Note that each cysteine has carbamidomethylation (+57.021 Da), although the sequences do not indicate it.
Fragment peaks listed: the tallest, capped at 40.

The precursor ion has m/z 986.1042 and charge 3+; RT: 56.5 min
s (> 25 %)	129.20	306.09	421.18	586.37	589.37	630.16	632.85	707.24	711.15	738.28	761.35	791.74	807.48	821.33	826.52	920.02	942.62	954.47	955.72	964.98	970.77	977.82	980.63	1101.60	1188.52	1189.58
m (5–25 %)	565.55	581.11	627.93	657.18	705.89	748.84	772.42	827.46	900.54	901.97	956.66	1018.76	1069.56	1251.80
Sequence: LKDDAKEVTAGYECGMSFQNYQDMR [0.90]
Mass error: +2.4 ppm; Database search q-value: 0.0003; Organism: Methylorubrum extorquens; Precursor neutral mass: 2955.291 Da; Residues whose order the peaks leave open: L1-M16, N20-Q22, M24-R25
Assignments:
306.09	y2 +MR
421.18	y3 +D
826.52	y6 +NYQ
954.47	y7 +Q
1101.60	y8 +F
1188.52	y9 +S
772.42	a7
711.15	b13++ or b19+++
827.46	y6 iso1
1189.58	y9 iso1

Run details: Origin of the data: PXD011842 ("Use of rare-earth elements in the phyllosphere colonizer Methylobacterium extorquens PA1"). This sample is of Methylorubrum extorquens PA1 origin. Proteolysis: trypsin. Instrument used: Orbitrap Fusion. Fragmentation used: HCD. MS2 resolution: low (0.5 m/z tolerance).